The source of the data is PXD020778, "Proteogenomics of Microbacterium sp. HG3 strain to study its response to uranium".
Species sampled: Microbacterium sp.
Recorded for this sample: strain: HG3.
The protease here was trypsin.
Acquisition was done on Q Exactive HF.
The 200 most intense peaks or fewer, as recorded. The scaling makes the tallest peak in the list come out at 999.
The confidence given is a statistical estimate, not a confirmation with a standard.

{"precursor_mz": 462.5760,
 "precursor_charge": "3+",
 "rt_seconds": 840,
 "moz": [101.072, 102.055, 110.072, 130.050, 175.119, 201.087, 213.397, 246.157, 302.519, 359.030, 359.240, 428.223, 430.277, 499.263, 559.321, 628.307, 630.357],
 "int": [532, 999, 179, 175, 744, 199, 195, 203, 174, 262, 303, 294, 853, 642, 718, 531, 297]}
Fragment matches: 175.119 -> y1+ +R, 246.157 -> y2+ +A, 359.240 -> y3+ +L, 430.277 -> y4+ +A, 559.321 -> y5+ +E, 630.357 -> y6+ +A, 428.223 -> b4+, 499.263 -> b5+ +A, 628.307 -> b6+ +E, 201.087 -> internal AE, 101.072 -> imm(Q), 102.055 -> imm(E)
Top hit: ARAEAEQAEALAR
Est. probability: 0.99
Modifications: none
Calculated mass: 1384.7059 Da
Precursor mass error: +0.2 ppm
Matched intensity: 87%
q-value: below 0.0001
Precursor neutral mass: 1384.706 Da
Order not fixed by the main ion series: A1-E4